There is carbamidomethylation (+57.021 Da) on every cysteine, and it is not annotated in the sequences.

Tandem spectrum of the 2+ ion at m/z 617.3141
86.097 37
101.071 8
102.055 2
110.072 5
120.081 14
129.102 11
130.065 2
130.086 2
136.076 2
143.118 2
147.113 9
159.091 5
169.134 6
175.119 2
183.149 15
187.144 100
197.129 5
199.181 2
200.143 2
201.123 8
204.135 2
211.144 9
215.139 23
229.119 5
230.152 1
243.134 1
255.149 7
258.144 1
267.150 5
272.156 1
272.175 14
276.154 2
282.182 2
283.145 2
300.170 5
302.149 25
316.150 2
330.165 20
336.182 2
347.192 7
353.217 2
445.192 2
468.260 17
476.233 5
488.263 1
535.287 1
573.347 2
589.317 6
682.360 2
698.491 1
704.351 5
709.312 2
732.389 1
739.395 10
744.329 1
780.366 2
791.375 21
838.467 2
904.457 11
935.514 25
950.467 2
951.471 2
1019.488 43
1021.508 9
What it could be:
1) TLDLSDLEAEK | 99%
Modifications: none; Monoisotopic mass: 1232.6136 Da; Explained intensity: 60%; Bond coverage: 9 of 10; Organism: Homo sapiens; Observed mass: 1232.614 Da
What each peak is:
- 86.097: imm L/I
- 102.055: imm E
- 129.102: y1-H2O
- 130.086: y1-NH3
- 147.113: y1
- 187.144: a2
- 197.129: b2-H2O
- 201.123: int(LS)
- 215.139: b2
- 229.119: int(LD)
- 243.134: int(LE)
- 258.144: y2-H2O
- 276.154: y2
- 316.150: int(DLS)
- 330.165: b3
- 347.192: y3
- 445.192: int(SDLE)
- 476.233: y4
- 589.317: y5
- 704.351: y6
- 791.375: y7
- 904.457: y8
- 1019.488: y9

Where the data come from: Sample: Homo sapiens. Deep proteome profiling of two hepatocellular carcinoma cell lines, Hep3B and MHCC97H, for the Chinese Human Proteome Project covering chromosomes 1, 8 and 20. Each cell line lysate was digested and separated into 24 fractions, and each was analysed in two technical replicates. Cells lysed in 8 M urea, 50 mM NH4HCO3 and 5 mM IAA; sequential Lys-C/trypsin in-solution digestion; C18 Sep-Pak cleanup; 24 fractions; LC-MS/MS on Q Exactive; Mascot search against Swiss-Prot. Experimental condition: run type: fraction series; strain: Hep3B; material: cells; health: hepatocellular carcinoma; method: Q Exactive, data-dependent LC-MS/MS; fraction: fraction 20. Fragmentation mode: HCD.